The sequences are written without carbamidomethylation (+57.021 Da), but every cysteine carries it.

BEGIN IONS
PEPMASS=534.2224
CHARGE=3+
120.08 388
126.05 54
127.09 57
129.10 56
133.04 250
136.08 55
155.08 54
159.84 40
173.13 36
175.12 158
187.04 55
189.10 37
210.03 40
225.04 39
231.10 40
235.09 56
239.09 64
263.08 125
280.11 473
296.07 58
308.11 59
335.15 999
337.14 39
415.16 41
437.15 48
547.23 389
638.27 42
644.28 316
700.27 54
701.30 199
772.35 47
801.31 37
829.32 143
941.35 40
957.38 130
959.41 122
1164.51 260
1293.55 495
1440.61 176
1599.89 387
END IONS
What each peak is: {"175.12": "y1 +R", "335.15": "y2 +C", "547.23": "y4 +PD", "644.28": "y5 +P", "701.30": "y6 +G", "1164.51": "y10", "1293.55": "y11 +E", "1440.61": "y12 +F", "308.11": "b2 +CF", "437.15": "b3 +E", "829.32": "b6 +LQE(na)", "957.38": "b8 +AG", "638.27": "y11-H2O++", "133.04": "a1", "280.11": "a2", "801.31": "a6", "127.09": "int GP-CO", "155.08": "int GP", "120.08": "imm. F"}
Proposed peptide: CFELQEAGPPDCR + a sodium ion in place of a proton (+21.982 Da) (site open)
ID confidence: 0.90
Measured neutral mass: 1599.645 Da

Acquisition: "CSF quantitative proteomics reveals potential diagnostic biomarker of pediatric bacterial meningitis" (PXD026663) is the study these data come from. Sample source (organism): Homo sapiens. Experimental condition: material: cerebrospinal fluid. The proteins had been digested by trypsin. MS/MS acquired on Q Exactive. The software merged each recognised isotope cluster into one peak at charge 1.